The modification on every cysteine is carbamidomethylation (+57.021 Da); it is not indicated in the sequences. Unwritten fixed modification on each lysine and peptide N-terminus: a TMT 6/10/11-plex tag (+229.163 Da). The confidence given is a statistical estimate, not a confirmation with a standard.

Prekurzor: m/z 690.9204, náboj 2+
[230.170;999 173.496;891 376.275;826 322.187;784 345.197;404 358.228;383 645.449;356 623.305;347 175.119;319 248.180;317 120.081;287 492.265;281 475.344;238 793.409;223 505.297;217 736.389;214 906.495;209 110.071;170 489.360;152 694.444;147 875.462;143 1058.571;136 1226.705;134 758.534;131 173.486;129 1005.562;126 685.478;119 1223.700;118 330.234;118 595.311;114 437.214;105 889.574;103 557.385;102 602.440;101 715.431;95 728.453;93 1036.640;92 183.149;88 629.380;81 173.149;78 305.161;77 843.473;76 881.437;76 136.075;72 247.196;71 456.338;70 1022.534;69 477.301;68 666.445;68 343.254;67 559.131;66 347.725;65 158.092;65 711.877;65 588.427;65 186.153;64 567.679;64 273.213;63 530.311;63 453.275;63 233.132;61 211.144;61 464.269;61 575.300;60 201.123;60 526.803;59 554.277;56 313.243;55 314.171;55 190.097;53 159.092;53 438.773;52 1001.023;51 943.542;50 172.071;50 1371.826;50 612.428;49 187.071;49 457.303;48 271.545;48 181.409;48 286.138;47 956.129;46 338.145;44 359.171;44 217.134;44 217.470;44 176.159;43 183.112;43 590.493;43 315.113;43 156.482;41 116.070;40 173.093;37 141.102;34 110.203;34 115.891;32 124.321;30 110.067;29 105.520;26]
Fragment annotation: 376.275 [y1 +K], 475.344 [y2 +V], 588.427 [y3 +L], 645.449 [y4 +G], 758.534 [y5 +I], 889.574 [y6 +M], 1036.640 [y7 +F], 345.197 [b1 +D], 492.265 [b2 +F], 623.305 [b3 +M], 736.389 [b4 +I], 793.409 [b5 +G], 906.495 [b6 +L], 1005.562 [b7 +V], 464.269 [a2], 595.311 [a3], 120.081 [imm. F], 230.170 [tag ion]
Top hit: DFMIGLVK
Confidence: confident
Modifications: only the fixed ones | Molecular formula: C59[13C]8H111N11[15N]2O15S | Calculated monoisotopic mass: 1379.8252 Da | Intensity explained: 38% | Bonds covered: 7 of 7 | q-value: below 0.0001 | Measured neutral mass: 1379.826 Da | Order not shown by the fragments: none

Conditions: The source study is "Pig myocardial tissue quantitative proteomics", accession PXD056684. The sample was taken from Sus scrofa domesticus. Recorded for this sample: strain: Large White; material: myocardial tissue. Proteins were subjected to digestion with trypsin. Mass spectrometer Orbitrap Fusion, fragmentation HCD.